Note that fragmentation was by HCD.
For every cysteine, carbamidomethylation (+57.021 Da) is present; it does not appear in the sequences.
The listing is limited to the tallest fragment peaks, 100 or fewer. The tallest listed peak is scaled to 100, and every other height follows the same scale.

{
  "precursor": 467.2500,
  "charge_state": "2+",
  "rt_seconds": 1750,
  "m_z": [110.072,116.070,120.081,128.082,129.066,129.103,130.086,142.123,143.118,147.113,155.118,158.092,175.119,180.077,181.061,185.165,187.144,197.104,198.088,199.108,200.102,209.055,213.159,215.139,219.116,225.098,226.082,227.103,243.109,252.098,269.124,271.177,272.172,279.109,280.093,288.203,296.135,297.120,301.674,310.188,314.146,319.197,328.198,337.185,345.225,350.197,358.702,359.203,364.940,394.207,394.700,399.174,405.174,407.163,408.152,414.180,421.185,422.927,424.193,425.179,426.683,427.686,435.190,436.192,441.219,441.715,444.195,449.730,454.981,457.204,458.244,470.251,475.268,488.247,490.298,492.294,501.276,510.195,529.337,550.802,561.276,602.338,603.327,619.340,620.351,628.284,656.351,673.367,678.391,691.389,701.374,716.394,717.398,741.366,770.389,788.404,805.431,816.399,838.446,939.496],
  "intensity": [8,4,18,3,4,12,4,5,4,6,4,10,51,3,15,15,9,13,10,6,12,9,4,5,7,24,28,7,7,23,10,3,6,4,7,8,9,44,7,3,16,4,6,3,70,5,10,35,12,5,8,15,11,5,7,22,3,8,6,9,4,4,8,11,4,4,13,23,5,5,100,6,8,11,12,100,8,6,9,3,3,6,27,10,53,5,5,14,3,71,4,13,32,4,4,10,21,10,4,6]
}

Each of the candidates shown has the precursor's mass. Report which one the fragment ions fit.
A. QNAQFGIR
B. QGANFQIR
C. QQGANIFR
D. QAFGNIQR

Answer: A

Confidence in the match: 99%
Identified fragments: 120.081 = imm F | 158.092 = y1-17 | 175.119 = y1 | 200.102 = int(AQ) | 225.098 = b2-18 | 226.082 = b2-17 | 243.109 = b2 | 271.177 = y2-17 | 288.203 = y2 | 296.135 = b3-18 | 297.120 = b3-17 | 314.146 = b3 | 328.198 = y3-17 | 345.225 = y3 | 424.193 = b4-18 | 425.179 = b4-17 | 458.244 = precursor-18(2+) | 475.268 = y4-17 | 492.294 = y4 | 603.327 = y5-17 | 620.351 = y5 | 628.284 = b6-18 | 691.389 = y6 | 741.366 = b7-18 | 788.404 = y7-17 | 805.431 = y7